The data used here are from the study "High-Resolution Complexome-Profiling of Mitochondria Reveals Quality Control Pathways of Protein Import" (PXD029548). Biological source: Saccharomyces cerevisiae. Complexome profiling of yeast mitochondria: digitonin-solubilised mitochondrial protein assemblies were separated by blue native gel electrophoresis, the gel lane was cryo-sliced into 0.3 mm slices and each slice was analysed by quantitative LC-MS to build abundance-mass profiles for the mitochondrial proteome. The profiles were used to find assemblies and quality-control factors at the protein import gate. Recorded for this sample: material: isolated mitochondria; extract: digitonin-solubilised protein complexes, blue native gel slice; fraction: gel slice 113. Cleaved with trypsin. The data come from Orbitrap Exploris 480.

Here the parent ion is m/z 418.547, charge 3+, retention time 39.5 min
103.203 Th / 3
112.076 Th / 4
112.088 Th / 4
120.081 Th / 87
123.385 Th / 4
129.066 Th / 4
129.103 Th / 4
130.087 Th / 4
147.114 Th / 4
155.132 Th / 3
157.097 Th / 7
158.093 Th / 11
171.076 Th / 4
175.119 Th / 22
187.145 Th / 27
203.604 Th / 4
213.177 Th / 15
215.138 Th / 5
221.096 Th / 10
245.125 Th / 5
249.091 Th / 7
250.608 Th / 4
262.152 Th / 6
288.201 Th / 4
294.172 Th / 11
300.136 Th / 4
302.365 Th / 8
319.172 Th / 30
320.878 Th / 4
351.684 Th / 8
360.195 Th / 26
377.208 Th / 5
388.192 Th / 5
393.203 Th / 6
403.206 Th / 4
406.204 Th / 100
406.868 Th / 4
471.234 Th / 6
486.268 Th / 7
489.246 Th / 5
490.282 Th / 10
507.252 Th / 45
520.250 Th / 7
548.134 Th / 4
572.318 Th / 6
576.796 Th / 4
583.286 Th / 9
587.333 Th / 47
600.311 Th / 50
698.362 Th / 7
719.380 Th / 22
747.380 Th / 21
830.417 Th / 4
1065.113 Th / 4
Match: TIRDNFTSGSR
Posterior probability: 99%
Modifications: none; Share of listed intensity explained: 67%; Cleavages seen: 9 of 10; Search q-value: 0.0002; Organism: Saccharomyces cerevisiae; Order not shown by the fragments: R3-D4
Ion assignments:
103.203 Th / 3 <none>
112.076 Th / 4 <none>
112.088 Th / 4 <R-NH3 immonium>
120.081 Th / 87 <F immonium>
123.385 Th / 4 <none>
129.066 Th / 4 <none>
129.103 Th / 4 <none>
130.087 Th / 4 <none>
147.114 Th / 4 <none>
155.132 Th / 3 <none>
157.097 Th / 7 <none>
158.093 Th / 11 <y1-NH3>
171.076 Th / 4 <none>
175.119 Th / 22 <y1>
187.145 Th / 27 <a2>
203.604 Th / 4 <y4++>
213.177 Th / 15 <none>
215.138 Th / 5 <b2>
221.096 Th / 10 <none>
245.125 Th / 5 <y2-NH3>
249.091 Th / 7 <none>
250.608 Th / 4 <none>
262.152 Th / 6 <y2>
288.201 Th / 4 <none>
294.172 Th / 11 <none>
300.136 Th / 4 <none>
302.365 Th / 8 <none>
319.172 Th / 30 <y3>
320.878 Th / 4 <none>
351.684 Th / 8 <none>
360.195 Th / 26 <none>
377.208 Th / 5 <none>
388.192 Th / 5 <y4-H2O>
393.203 Th / 6 <none>
403.206 Th / 4 <none>
406.204 Th / 100 <y4>
406.868 Th / 4 <none>
471.234 Th / 6 <none>
486.268 Th / 7 <b4>
489.246 Th / 5 <y5-H2O>
490.282 Th / 10 <none>
507.252 Th / 45 <y5>
520.250 Th / 7 <y9++>
548.134 Th / 4 <none>
572.318 Th / 6 <a5>
576.796 Th / 4 <y10++>
583.286 Th / 9 <b5-NH3>
587.333 Th / 47 <none>
600.311 Th / 50 <b5>
698.362 Th / 7 <none>
719.380 Th / 22 <a6>
747.380 Th / 21 <b6>
830.417 Th / 4 <b7-H2O>
1065.113 Th / 4 <none>